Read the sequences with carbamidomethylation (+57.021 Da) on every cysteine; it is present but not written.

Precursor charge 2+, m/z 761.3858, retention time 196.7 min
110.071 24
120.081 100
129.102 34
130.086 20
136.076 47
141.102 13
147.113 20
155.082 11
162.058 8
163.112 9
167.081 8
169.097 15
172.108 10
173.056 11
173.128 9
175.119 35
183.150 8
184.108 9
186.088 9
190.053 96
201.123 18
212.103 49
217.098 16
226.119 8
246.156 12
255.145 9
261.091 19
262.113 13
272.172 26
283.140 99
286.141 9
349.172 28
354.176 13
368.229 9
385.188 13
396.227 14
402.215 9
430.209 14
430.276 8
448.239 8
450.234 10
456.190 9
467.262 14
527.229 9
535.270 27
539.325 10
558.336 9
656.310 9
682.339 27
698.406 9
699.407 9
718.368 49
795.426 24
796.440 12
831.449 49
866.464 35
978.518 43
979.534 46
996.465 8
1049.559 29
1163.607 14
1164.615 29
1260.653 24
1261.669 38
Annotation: y1 +K at 147.11; y3 +SD at 349.17; y4 +V at 448.24; y5 +S at 535.27; y6 +F at 682.34; y7 +L at 795.43; y8 +A at 866.46; y9 +L at 979.53; y11 +GQ at 1164.62; y12 +P at 1261.67; b1 +(ac)-M(ox) at 190.05; b2 +A at 261.09; b6 at 656.31; y1-H2O at 129.10; y1-NH3 at 130.09; a1 at 162.06; internal-APG at 226.12; internal-PGQ at 283.14; internal-APGQ at 354.18; internal-PGQLA at 467.26; Imm-F at 120.08
Putative peptide: (ac)-M(ox)APGQLALFSVSDK (99%)
Elemental formula: C67H108N16O22S; Theoretical neutral mass: 1520.7545 Da; Error: +1.7 ppm; Matched intensity: 49%; Precursor neutral mass: 1520.757 Da; Residues whose order the peaks leave open: G4-Q5, S12-D13

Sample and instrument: The sample derives from Homo sapiens. The sample: material: cell line; strain: OVKATE. Digestion was done with trypsin. Fragmentation | HCD.